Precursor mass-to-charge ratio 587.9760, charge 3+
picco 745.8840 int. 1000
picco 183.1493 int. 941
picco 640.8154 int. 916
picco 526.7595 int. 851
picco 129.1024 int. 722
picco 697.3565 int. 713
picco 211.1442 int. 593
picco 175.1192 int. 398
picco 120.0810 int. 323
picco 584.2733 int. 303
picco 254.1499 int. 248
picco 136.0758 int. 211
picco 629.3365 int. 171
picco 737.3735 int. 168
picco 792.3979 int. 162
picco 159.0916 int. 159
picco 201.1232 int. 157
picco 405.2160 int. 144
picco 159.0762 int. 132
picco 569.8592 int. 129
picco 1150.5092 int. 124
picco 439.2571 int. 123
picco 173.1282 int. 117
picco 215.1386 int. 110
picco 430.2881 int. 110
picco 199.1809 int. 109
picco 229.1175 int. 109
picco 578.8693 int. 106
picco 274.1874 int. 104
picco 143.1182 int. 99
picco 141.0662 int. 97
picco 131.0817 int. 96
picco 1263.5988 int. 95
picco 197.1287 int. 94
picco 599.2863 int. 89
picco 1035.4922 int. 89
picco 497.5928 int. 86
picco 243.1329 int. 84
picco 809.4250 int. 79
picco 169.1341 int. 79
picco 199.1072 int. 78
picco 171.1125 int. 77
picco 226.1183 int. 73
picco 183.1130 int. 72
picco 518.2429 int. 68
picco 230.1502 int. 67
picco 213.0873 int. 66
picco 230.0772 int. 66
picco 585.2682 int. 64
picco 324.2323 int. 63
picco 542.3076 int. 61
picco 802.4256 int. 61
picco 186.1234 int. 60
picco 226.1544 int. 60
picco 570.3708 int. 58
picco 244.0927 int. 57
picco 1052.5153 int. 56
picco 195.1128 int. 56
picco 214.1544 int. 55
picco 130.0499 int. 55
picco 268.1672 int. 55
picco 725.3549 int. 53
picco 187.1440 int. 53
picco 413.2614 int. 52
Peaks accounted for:
- y1, 175.1192
- y2, 274.1874
- y3, 430.2881
- y6, 809.4250
- y6++, 405.2160
- y8, 1052.5153
- y8++, 526.7595
- y9++, 584.2733
- y10++, 640.8154
- y11++, 697.3565
- y12++, 745.8840
- y12+++, 497.5928
- y13++, 802.4256
- b2, 159.0762
- y3-NH3, 413.2614
- y4-NH3, 542.3076
- y5-NH3, 629.3365
- y6-NH3, 792.3979
- y8-NH3, 1035.4922
- y8-NH3++, 518.2429
- y9-NH3, 1150.5092
- y10-NH3, 1263.5988
- y12-NH3++, 737.3735
- b2-H2O, 141.0662
- b3-H2O, 254.1499
- a2, 131.0817
- int SL-CO, 173.1282
- int SL-H2O, 183.1130
- int LP-CO, 183.1493
- int SL, 201.1232
- int LP, 211.1442
- int LD, 229.1175
- int DN, 230.0772
- int NE, 244.0927
- int PLLD, 439.2571
- Imm-Y, 136.0758
Peptide candidates:
  ASLPLLDNEYSERVR (prob. 0.99)
Formula: C76H124N22O26 | Theoretical neutral mass: 1760.9057 Da | Matched intensity: 74% | Bonds covered: 10 of 14 | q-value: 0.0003 | Protein match: Protein transport protein SEC24 (AA0117_g8346, A0A177DBD1) | Protein positions: 805-819 | Measured neutral mass: 1760.906 Da

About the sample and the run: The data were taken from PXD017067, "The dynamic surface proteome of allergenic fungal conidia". Experimental condition: organism: Alternaria alternata; material: resting conidia. Proteolysis: trypsin. Instrument | Q Exactive.